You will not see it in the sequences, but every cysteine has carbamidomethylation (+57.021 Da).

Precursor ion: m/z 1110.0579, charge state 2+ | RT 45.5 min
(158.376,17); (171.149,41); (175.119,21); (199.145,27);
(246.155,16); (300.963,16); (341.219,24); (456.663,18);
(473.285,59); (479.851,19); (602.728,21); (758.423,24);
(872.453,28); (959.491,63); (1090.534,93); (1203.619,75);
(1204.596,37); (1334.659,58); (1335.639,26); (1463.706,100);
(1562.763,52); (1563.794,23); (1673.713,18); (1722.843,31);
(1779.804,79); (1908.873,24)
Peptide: VVLGAGCVEMLMSNAVDNLAR (confidence 99%)
Modified residues: only the fixed ones
Calculated monoisotopic mass: 2218.0908 Da
Error: +4.7 ppm
Matched intensity: 75%
Bonds covered: 13 of 20
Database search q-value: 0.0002
Neutral mass: 2218.101 Da
Order taken from the database: L3-A5, G6-C7, A15-D17, N18-L19
What each peak is:
y1	175.12
y2	246.16
y4	473.29
y7	758.42
y8	872.45
y9	959.49
y10	1090.53
y11	1203.62
y12	1334.66
y13	1463.71
y14	1562.76
y16	1779.80
b2	199.15
a2	171.15
internal VLGA	341.22

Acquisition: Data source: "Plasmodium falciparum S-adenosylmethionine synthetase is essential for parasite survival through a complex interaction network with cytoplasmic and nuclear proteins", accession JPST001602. Digestion of the proteins employed trypsin. Fragmentation: HCD.